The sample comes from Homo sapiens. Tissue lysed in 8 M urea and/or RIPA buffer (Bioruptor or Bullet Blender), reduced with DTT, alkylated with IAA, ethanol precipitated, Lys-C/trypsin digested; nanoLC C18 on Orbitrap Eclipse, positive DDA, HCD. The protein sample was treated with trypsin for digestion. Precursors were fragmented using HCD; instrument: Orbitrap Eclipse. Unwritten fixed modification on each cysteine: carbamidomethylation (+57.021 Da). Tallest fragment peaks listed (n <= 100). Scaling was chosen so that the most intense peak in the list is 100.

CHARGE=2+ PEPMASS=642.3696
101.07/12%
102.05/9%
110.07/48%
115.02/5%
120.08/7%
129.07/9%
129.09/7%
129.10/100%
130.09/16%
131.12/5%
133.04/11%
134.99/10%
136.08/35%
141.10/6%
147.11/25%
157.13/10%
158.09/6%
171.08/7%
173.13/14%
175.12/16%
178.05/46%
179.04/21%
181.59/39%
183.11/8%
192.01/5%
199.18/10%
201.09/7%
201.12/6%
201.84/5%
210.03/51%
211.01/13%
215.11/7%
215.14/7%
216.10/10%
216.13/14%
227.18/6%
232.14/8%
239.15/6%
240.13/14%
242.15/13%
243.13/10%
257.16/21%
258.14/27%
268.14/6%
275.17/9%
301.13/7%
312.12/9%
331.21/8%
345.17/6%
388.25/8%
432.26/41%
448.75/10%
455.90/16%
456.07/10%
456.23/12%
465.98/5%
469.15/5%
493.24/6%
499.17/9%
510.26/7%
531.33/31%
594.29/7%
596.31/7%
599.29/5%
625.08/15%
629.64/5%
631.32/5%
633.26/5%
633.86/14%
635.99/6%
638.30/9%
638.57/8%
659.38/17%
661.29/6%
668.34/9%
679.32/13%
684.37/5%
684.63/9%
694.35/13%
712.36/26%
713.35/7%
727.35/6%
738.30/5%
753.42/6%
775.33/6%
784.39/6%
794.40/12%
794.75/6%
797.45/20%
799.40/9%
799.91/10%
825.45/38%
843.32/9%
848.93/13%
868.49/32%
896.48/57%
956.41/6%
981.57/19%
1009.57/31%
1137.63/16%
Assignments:
ion	m/z
y1	147.11
y2	275.17
y3	388.25
b2	268.14
b4	510.26
b6	712.36
b7	825.45
b8	896.48
b8(2+)	448.75
b9	1009.57
b10	1137.63
y1-H2O	129.10
y1-NH3	130.09
y2-H2O	257.16
y2-NH3	258.14
b4-NH3	493.24
b5-NH3	594.29
b6-H2O	694.35
a6	684.37
a7	797.45
a8	868.49
a9	981.57
prec-NH3(2+)	633.86
Q immonium	101.07
E immonium	102.05
What it could be:
1) (pyro)-QRLETTLALQK | high
Modified residues: cyclisation to pyroglutamate on the N-terminus
Molecular formula: C56H98N16O18
Theoretical neutral mass: 1282.7245 Da
Error: +0.1 ppm
Intensity explained: 38%
Cleavages seen: 7 of 10
Protein match: Spectrin beta chain, erythrocytic (SPTB, P11277)
Location: 522-532
Order not fixed by the main ion series: Q1-R2, L3-E4